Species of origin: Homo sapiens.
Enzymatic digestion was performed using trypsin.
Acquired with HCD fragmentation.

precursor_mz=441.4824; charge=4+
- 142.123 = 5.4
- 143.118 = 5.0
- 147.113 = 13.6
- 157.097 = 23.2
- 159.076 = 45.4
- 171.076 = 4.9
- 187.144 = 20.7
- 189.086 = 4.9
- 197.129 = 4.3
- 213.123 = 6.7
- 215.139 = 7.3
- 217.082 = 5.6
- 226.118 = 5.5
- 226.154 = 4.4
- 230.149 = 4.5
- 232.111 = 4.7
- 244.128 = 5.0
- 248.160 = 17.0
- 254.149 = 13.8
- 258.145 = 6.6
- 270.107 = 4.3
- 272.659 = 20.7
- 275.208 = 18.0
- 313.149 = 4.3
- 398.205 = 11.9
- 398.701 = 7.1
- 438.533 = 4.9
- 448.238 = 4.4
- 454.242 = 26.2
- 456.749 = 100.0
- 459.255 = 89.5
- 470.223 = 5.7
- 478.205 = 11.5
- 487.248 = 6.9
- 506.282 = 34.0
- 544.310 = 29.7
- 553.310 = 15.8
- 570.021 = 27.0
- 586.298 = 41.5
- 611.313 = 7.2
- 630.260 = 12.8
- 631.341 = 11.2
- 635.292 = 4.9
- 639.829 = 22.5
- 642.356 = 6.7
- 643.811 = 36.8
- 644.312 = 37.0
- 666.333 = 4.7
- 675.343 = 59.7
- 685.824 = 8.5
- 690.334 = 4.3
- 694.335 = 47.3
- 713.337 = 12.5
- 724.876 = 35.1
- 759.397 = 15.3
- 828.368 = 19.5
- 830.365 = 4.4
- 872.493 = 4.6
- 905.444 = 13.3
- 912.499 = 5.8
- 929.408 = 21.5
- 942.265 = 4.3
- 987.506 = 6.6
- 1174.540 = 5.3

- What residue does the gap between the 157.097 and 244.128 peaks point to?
  Spacing 87.031 -> serine (S), residue mass 87.032.

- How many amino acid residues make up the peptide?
  Length: 19 residues.

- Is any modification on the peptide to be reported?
  No.

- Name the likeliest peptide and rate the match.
    GVSAVAGPHDIGASPGDKK, 0.99

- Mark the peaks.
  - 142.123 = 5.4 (unknown)
- 143.118 = 5.0 (unknown)
- 147.113 = 13.6 (y1)
- 157.097 = 23.2 (b2)
- 159.076 = 45.4 (unknown)
- 171.076 = 4.9 (unknown)
- 187.144 = 20.7 (unknown)
- 189.086 = 4.9 (unknown)
- 197.129 = 4.3 (unknown)
- 213.123 = 6.7 (unknown)
- 215.139 = 7.3 (unknown)
- 217.082 = 5.6 (unknown)
- 226.118 = 5.5 (b3-H2O)
- 226.154 = 4.4 (unknown)
- 230.149 = 4.5 (unknown)
- 232.111 = 4.7 (unknown)
- 244.128 = 5.0 (b3)
- 248.160 = 17.0 (unknown)
- 254.149 = 13.8 (unknown)
- 258.145 = 6.6 (int(VSA))
- 270.107 = 4.3 (int(PGD))
- 272.659 = 20.7 (y5^2+)
- 275.208 = 18.0 (y2)
- 313.149 = 4.3 (int(GASP))
- 398.205 = 11.9 (int(PGDK))
- 398.701 = 7.1 (unknown)
- 438.533 = 4.9 (unknown)
- 448.238 = 4.4 (unknown)
- 454.242 = 26.2 (unknown)
- 456.749 = 100.0 (unknown)
- 459.255 = 89.5 (unknown)
- 470.223 = 5.7 (unknown)
- 478.205 = 11.5 (unknown)
- 487.248 = 6.9 (unknown)
- 506.282 = 34.0 (unknown)
- 544.310 = 29.7 (y5)
- 553.310 = 15.8 (unknown)
- 570.021 = 27.0 (unknown)
- 586.298 = 41.5 (unknown)
- 611.313 = 7.2 (y12^2+)
- 630.260 = 12.8 (unknown)
- 631.341 = 11.2 (y6)
- 635.292 = 4.9 (unknown)
- 639.829 = 22.5 (y13^2+)
- 642.356 = 6.7 (unknown)
- 643.811 = 36.8 (unknown)
- 644.312 = 37.0 (unknown)
- 666.333 = 4.7 (y14-H2O^2+)
- 675.343 = 59.7 (y14^2+)
- 685.824 = 8.5 (unknown)
- 690.334 = 4.3 (unknown)
- 694.335 = 47.3 (unknown)
- 713.337 = 12.5 (unknown)
- 724.876 = 35.1 (y15^2+)
- 759.397 = 15.3 (y8)
- 828.368 = 19.5 (unknown)
- 830.365 = 4.4 (unknown)
- 872.493 = 4.6 (y9)
- 905.444 = 13.3 (unknown)
- 912.499 = 5.8 (unknown)
- 929.408 = 21.5 (unknown)
- 942.265 = 4.3 (unknown)
- 987.506 = 6.6 (y10)
- 1174.540 = 5.3 (unknown)

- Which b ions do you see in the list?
  b2 and b3.

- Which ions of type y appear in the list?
  y1, y2, y5, y6, y8, y9, y10, y12, y13, y14 and y15.

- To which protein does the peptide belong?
  DIS3-like exonuclease 2 (DIS3L2, Q8IYB7), residues 18 to 36.

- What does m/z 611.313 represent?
  m/z: 611.313 | Ion: y12^2+ | Description: the last 12 residues (PHDIGASPGDKK), charge 2+